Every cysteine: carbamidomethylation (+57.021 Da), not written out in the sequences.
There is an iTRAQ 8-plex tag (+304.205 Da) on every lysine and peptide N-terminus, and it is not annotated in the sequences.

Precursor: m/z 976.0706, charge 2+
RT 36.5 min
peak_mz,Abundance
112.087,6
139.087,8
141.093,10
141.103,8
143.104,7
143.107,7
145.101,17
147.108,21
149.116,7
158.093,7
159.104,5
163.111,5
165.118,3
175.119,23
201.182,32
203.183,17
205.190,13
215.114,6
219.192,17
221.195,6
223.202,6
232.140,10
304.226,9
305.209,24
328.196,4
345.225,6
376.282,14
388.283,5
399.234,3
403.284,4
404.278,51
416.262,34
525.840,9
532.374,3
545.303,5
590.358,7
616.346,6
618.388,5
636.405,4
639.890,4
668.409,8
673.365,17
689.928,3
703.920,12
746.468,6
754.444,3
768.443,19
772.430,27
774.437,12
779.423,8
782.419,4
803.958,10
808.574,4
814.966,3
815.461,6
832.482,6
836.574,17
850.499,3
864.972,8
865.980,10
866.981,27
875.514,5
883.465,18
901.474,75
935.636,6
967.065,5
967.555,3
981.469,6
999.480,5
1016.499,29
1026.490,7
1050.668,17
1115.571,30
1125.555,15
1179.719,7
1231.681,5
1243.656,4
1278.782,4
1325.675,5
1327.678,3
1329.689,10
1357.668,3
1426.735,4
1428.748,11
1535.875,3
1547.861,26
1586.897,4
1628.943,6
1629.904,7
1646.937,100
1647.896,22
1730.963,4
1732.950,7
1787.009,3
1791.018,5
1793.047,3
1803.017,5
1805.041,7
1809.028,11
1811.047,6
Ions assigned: [(175.119, "y1+"), (232.140, "y2+"), (345.225, "y3+"), (416.262, "y4+"), (545.303, "y5+"), (616.346, "y6+"), (673.365, "y7+"), (772.430, "y8+"), (901.474, "y9+"), (1016.499, "y10+"), (1115.571, "y11+"), (1547.861, "y12+"), (774.437, "y12++"), (404.278, "b1+"), (836.574, "b2+"), (935.636, "b3+"), (1050.668, "b4+"), (1179.719, "b5+"), (1278.782, "b6+"), (639.890, "b6++"), (668.409, "b7++"), (703.920, "b8++"), (1535.875, "b9+"), (768.443, "b9++"), (803.958, "b10++"), (158.093, "y1-NH3+"), (215.114, "y2-NH3+"), (328.196, "y3-NH3+"), (399.234, "y4-NH3+"), (883.465, "y9-H2O+"), (999.480, "y10-NH3+"), (376.282, "a1+"), (808.574, "a2+"), (967.065, "precursor-H2O++"), (967.555, "precursor-NH3++"), (532.374, "int(KV)"), (112.087, "Imm-R-NH3")]
Likeliest peptide: VKVDEVGAEALGR
Confidence: 99%
Mods: only the fixed ones
Calculated mass: 1950.1359 Da
Mass error: -4.8 ppm
Share of listed intensity explained: 47%
Backbone bonds with an ion: 12 of 12
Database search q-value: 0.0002
Neutral mass: 1950.127 Da

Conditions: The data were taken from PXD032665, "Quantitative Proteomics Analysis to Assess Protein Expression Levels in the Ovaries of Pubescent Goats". The biological source of the sample is Capra hircus. Conditions of this sample: strain: Anhui white goat; material: ovary; itraq mix: prepubertal and pubertal ovaries. Protease: trypsin. Measurements were performed with Q Exactive HF as the instrument.